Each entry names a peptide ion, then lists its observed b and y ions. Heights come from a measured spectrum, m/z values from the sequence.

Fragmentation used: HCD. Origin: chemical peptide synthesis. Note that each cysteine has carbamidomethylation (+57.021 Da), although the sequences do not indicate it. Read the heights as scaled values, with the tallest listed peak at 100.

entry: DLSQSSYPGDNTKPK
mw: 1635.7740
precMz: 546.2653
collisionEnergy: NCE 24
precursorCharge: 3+
mz_values: [704.839,597.293,229.118,428.730,856.452,661.323,316.150,553.777,510.261,244.166,1193.580,759.400,587.351,1019.516,1106.548,702.378,531.241,444.209,294.179,781.336,351.693,618.273,473.308,761.381,372.261,147.113,380.203]
intensity_values: [100,29,24,21,21,14,5,5,5,4,3,3,2,2,1,1,1,1,1,1,1,1,1,1,1,1,1]
annotation: ["y(13)++","y(11)++","b(2)","y(8)++","y(8)","y(12)++","b(3)","y(10)++","y(9)++","y(2)","y(11)","y(7)","y(5)","y(9)","y(10)","y(6)","b(5)","b(4)","y(5)++","b(7)","y(6)++","b(6)","y(4)","y(14)++","y(3)","y(1)","y(7)++"]

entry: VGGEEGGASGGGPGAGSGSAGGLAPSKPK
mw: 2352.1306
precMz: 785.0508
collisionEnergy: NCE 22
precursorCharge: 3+
mz_values: [848.934,941.474,805.418,1005.996,912.964,343.161,472.204,657.284,556.345,776.908,884.453,854.509,719.886,744.316,748.397,244.166,607.330,529.225,627.382,1127.538,586.247,214.119,427.758,535.304,801.337,915.380,463.277,797.488,925.547,1140.492,1099.028,1213.654,858.359,157.097,1069.600,278.676,642.849,578.820,399.248,506.793,740.466,147.113]
intensity_values: [100,84,69,43,39,33,32,30,30,25,22,21,21,15,15,14,14,13,12,9,7,7,7,6,6,6,6,6,6,5,5,4,4,4,3,3,3,3,3,2,2,1]
annotation: ["y(21)++","y(24)++","y(20)++","y(25)++","y(23)++","b(4)","b(5)","b(8)","y(5)","y(19)++","y(22)++","y(9)","y(17)++","b(9)","y(18)++","y(2)","y(14)++","b(6)","y(6)","y(28)++","b(7)","b(3)","y(9)++","y(12)++","b(10)","b(12)","y(10)++","y(8)","y(10)","b(15)","y(27)++","y(14)","b(11)","b(2)","y(12)","y(5)++","y(15)++","y(13)++","y(8)++","y(11)++","y(7)","y(1)"]

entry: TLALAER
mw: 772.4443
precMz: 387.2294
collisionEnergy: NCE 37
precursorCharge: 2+
mz_values: [559.320,175.119,215.139,488.283,375.199,304.162,672.404,286.176]
intensity_values: [100,55,30,29,19,5,4,4]
annotation: ["y(5)","y(1)","b(2)","y(4)","y(3)","y(2)","y(6)","b(3)"]

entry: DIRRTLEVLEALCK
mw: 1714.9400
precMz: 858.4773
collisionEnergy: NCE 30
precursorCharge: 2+
mz_values: [800.964,785.424,705.409,613.349,648.867,307.143,147.113,491.265,1225.690,832.460,420.228,620.307,755.452,541.320,733.391]
intensity_values: [100,15,14,13,11,10,10,6,6,4,4,4,3,3,2]
annotation: ["y(13)++","b(13)++","b(12)++","b(10)++","b(11)++","y(2)","y(1)","y(4)","b(10)","y(7)","y(3)","y(5)","b(6)","b(4)","y(6)"]

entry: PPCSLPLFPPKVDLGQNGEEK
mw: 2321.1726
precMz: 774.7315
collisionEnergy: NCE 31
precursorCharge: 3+
mz_values: [705.865,912.465,765.396,555.260,884.467,1313.670,989.453,147.113,761.342,874.427,1088.522,1088.541,657.338,276.155,355.143,1410.722,779.399,667.370,1064.541,1216.617,724.884,462.219,576.262,442.175,195.113]
intensity_values: [100,54,35,29,23,19,16,16,15,14,14,14,13,9,8,8,7,7,6,6,4,3,3,3,2]
annotation: ["y(13)++","b(8)","b(7)","b(5)","y(16)++","y(12)","y(9)","y(1)","y(7)","y(8)","y(10)","b(20)++","y(12)++","y(2)","b(3)","y(13)","y(14)++","b(12)++","y(19)++","y(11)","b(13)++","y(4)","y(5)","b(4)","b(2)"]

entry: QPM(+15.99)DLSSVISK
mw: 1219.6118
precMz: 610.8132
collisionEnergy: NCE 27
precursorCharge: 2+
mz_values: [620.361,848.472,234.145,347.229,147.113,546.784,498.258,533.329,733.445,995.508,446.297,226.119]
intensity_values: [100,57,50,25,21,20,19,19,19,11,7,3]
annotation: ["y(6)","y(8)","y(2)","y(3)","y(1)","y(10)++","y(9)++","y(5)","y(7)","y(9)","y(4)","b(2)"]

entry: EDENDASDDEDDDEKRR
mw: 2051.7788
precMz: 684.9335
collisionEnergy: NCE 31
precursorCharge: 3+
mz_values: [690.287,725.806,646.771,783.319,589.258,840.341,531.744,904.862,703.385,409.709,245.077,352.196]
intensity_values: [100,58,57,48,44,41,34,28,16,16,15,14]
annotation: ["y(11)++","y(12)++","y(10)++","y(13)++","y(9)++","y(14)++","y(8)++","y(15)++","y(5)","y(6)++","b(2)","y(5)++"]

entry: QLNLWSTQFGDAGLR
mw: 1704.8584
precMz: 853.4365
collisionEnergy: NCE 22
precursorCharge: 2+
mz_values: [1051.517,1237.596,469.277,735.378,242.150,588.310,964.485,655.356,356.193,416.262,863.437,1464.723,345.224,1350.680,175.119,732.865,742.388,531.289,619.302,971.495,789.407,288.203,1290.611,1118.563,1361.648,843.436,675.844,1418.670,1175.584]
intensity_values: [100,61,39,37,33,32,29,29,28,21,19,17,15,10,9,8,8,8,7,7,4,3,3,3,3,2,2,1,1]
annotation: ["y(10)","y(11)","b(4)","y(7)","b(2)","y(6)","y(9)","b(5)","b(3)","y(4)","y(8)","y(13)","y(3)","y(12)","y(1)","y(13)++","b(6)","y(5)","y(11)++","b(8)","y(14)++","y(2)","b(11)","b(9)","b(12)","b(7)","y(12)++","b(13)","b(10)"]

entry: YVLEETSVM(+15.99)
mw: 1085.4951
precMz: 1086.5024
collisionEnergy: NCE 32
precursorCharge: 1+
mz_values: [263.139,166.053,265.122,376.223,505.266,453.201,352.154,634.308,735.356,582.244,822.388,711.287,824.371,921.456]
intensity_values: [100,85,63,38,31,20,18,17,5,4,2,1,1,1]
annotation: ["b(2)","y(1)","y(2)","b(3)","b(4)","y(4)","y(3)","b(5)","b(6)","y(5)","b(7)","y(6)","y(7)","b(8)"]

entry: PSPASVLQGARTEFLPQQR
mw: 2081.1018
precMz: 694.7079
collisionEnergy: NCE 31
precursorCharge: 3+
mz_values: [949.516,865.471,900.989,772.421,185.092,993.032,715.879,821.955,651.849,528.289,175.119,788.441,353.182,1018.532,587.820,647.841,641.373,623.339,917.484,264.648,303.178]
intensity_values: [100,75,50,43,31,30,22,19,17,11,8,5,4,3,2,1,1,1,1,1,1]
annotation: ["y(17)++","y(15)++","y(16)++","y(13)++","b(2)","y(18)++","y(12)++","y(14)++","y(11)++","y(4)","y(1)","y(6)","b(4)","y(8)","y(9)++","b(13)++","y(5)","y(10)++","y(7)","y(4)++","y(2)"]

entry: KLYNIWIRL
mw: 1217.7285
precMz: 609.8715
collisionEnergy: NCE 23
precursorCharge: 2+
mz_values: [977.557,1090.641,544.324,587.366,814.493,632.377,242.186]
intensity_values: [100,74,66,59,40,24,21]
annotation: ["y(7)","y(8)","b(8)++","y(4)","y(6)","b(5)","b(2)"]

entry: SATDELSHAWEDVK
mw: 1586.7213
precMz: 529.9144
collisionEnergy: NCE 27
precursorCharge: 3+
mz_values: [715.333,664.810,246.181,159.076,607.296,750.852,747.367,542.775,971.458,147.113,486.233,676.330,884.426,260.124,442.717,361.208,490.251,375.151,912.406,456.707]
intensity_values: [100,27,23,18,12,9,6,5,4,4,4,4,3,3,2,1,1,1,1,1]
annotation: ["y(12)++","y(11)++","y(2)","b(2)","y(10)++","y(13)++","y(6)","y(9)++","y(8)","y(1)","y(8)++","y(5)","y(7)","b(3)","y(7)++","y(3)","y(4)","b(4)","b(9)","b(9)++"]